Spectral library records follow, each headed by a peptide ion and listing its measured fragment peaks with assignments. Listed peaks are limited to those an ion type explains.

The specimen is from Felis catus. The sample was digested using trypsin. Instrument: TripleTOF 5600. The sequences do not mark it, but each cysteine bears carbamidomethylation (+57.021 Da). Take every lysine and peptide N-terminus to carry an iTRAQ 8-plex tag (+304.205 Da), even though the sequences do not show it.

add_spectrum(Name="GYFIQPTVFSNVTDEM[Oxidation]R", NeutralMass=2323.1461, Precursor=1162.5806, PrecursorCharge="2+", msms=[(175.118, 8, "y1"), (362.235, 13, "b1"), (387.201, 8, "y3-CH4SO"), (451.194, 6, "y3"), (525.295, 20, "b2"), (644.368, 8, "a3"), (672.367, 26, "b3"), (757.456, 6, "a4"), (785.457, 14, "b4"), (913.513, 46, "b5"), (1114.488, 4, "y9"), (1411.660, 9, "y12"), (1475.719, 3, "y13-CH4SO"), (2324.163, 100, "p")])
Match confidence: 99%

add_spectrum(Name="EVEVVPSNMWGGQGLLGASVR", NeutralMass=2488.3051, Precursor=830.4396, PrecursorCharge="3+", msms=[(158.093, 8, "y1-NH3"), (159.093, 41, "W immonium"), (175.120, 22, "y1"), (274.188, 5, "y2"), (281.124, 12, "PSN-H2O internal"), (299.136, 22, "PSN internal"), (301.128, 5, "WGG internal"), (361.219, 9, "y3"), (406.259, 5, "a1"), (430.175, 9, "PSNM internal"), (432.254, 7, "y4"), (434.251, 40, "b1"), (489.280, 33, "y5"), (505.324, 4, "a2"), (533.318, 26, "b2"), (634.368, 7, "a3"), (662.363, 86, "b3"), (715.450, 8, "y7"), (733.443, 12, "a4"), (761.431, 94, "b4"), (772.464, 28, "y8"), (832.511, 7, "a5"), (860.503, 100, "b5"), (900.523, 9, "y9"), (957.540, 15, "y10"), (957.562, 14, "b6"), (997.555, 6, "y11-NH3"), (1014.573, 93, "y11"), (1200.664, 10, "y12")])
Match confidence: 99%

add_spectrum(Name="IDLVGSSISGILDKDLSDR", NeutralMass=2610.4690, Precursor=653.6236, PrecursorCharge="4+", msms=[(173.128, 8, "SI-CO internal"), (201.122, 8, "SI internal"), (229.120, 7, "DL internal"), (377.185, 6, "y3"), (418.293, 27, "b1"), (490.262, 33, "y4"), (533.321, 100, "b2"), (618.419, 7, "a3"), (646.395, 68, "b3"), (745.469, 6, "b4"), (761.935, 17, "y11^2+"), (776.446, 5, "LDKD internal"), (802.496, 7, "b5"), (889.512, 6, "b6"), (958.553, 10, "b7-H2O"), (1037.595, 8, "y6"), (1152.606, 6, "y7"), (1265.696, 7, "y8"), (1435.806, 12, "y10"), (1867.040, 10, "y15")])
Match confidence: 99%

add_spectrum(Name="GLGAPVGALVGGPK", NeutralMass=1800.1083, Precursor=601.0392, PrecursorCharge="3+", msms=[(305.212, 22, "tag ion"), (451.316, 100, "y1"), (475.318, 27, "b2"), (532.333, 32, "b3"), (548.368, 43, "y2"), (603.369, 82, "b4"), (635.402, 95, "y11^2+"), (662.410, 44, "y4"), (856.509, 17, "b7"), (927.564, 41, "b8")])
Match confidence: 99%

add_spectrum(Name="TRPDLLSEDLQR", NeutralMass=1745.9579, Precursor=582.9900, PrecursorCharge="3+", msms=[(112.087, 10, "R-NH3 immonium"), (158.095, 13, "y1-NH3"), (175.120, 67, "y1"), (201.125, 8, "LS internal"), (213.088, 29, "PD internal"), (217.083, 8, "SE internal"), (242.150, 11, "LQ internal"), (286.154, 18, "y2-NH3"), (303.180, 10, "y2"), (326.169, 11, "PDL internal"), (332.111, 22, "SED internal"), (406.261, 9, "b1"), (416.262, 87, "y3"), (445.192, 8, "LSED internal"), (531.285, 26, "y4"), (545.338, 28, "b2-NH3"), (562.361, 10, "b2"), (660.341, 9, "y5"), (747.364, 58, "y6"), (757.409, 36, "b4-NH3"), (774.442, 91, "b4"), (860.463, 20, "y7"), (870.502, 11, "b5-NH3"), (887.526, 13, "b5"), (973.538, 32, "y8"), (1000.606, 14, "b6"), (1069.635, 8, "b7-H2O"), (1087.637, 10, "b7"), (1185.631, 8, "y10"), (1216.680, 11, "b8"), (1331.704, 62, "b9"), (1746.962, 100, "p")])
Match confidence: 99%

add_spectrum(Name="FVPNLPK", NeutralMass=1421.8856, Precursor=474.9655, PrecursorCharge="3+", msms=[(212.105, 33, "PN internal"), (305.213, 16, "tag ion"), (325.188, 3, "PNL internal"), (424.286, 20, "a1"), (451.315, 34, "y1"), (452.280, 100, "b1"), (523.356, 14, "a2"), (548.369, 15, "y2"), (551.348, 69, "b2"), (762.441, 25, "b4"), (875.537, 2, "b5")])
Match confidence: 98%